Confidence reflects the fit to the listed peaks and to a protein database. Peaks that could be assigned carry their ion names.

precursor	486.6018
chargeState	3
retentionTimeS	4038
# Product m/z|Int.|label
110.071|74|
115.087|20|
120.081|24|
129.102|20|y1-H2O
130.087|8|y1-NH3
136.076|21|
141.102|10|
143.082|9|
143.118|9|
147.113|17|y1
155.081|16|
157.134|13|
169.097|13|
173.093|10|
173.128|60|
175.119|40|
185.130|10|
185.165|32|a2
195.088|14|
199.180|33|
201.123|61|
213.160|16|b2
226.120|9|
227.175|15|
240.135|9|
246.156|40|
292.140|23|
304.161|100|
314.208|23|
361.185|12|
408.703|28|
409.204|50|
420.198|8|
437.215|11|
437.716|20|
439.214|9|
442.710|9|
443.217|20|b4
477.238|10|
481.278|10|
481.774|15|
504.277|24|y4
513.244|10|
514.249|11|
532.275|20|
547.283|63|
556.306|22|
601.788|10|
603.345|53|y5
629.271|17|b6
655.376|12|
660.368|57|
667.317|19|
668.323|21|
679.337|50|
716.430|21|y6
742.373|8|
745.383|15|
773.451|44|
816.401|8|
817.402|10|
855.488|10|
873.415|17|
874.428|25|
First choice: VLDDGELLVQQTK (prob. 90%)
Mods: none | Molecular formula: C63H108N16O23 | Precursor error: +4.3 ppm | Explained intensity: 15% | Bonds covered: 7 of 12 | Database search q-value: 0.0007

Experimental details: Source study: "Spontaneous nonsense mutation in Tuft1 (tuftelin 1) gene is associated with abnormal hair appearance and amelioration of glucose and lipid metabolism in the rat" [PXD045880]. This sample is of Rattus norvegicus origin. Sample details: strain: BXH6 recombinant inbred; material: liver; genotype: wild type. Digestion of the proteins employed trypsin. Mass spectrometer: Orbitrap Exploris 480. Fragmentation method: HCD.